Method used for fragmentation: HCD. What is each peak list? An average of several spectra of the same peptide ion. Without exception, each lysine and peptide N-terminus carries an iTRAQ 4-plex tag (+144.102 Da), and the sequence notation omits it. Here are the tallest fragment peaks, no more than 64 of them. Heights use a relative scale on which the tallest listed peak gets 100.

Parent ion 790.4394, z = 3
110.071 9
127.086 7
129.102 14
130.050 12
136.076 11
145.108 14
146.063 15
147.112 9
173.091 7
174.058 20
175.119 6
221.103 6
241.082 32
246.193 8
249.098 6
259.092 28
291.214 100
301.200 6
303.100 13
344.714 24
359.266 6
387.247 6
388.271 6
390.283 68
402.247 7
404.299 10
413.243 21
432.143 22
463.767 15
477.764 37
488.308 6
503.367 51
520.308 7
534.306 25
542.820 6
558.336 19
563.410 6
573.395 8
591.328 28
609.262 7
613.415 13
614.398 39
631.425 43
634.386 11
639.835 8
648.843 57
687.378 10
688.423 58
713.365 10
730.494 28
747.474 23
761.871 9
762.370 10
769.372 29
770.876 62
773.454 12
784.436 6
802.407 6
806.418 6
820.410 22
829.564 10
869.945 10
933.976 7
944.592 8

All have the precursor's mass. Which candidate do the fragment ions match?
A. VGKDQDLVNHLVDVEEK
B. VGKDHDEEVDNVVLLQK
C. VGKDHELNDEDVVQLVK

The answer is C.

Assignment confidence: firm, 99%
Fragment matches: H immonium (110.071); intact tag (145.108); y1+ (291.214); b2+ (301.200); b4++ (344.714); y2+ (390.283); b5++ (413.243); b6++ (477.764); y3+ (503.367); b7++ (534.306); b3+ (573.395); b8++ (591.328); y4-H2O+ (613.415); y4-NH3+ (614.398); y4+ (631.425); b9-H2O++ (639.835); b9++ (648.843); b4+ (688.423); b10++ (713.365); y5+ (730.494); b11-H2O++ (761.871); b11-NH3++ (762.370); b11++ (770.876); parent-H2O+++ (784.436); b12++ (820.410); y6+ (829.564); b13++ (869.945); b14++ (933.976); y7+ (944.592)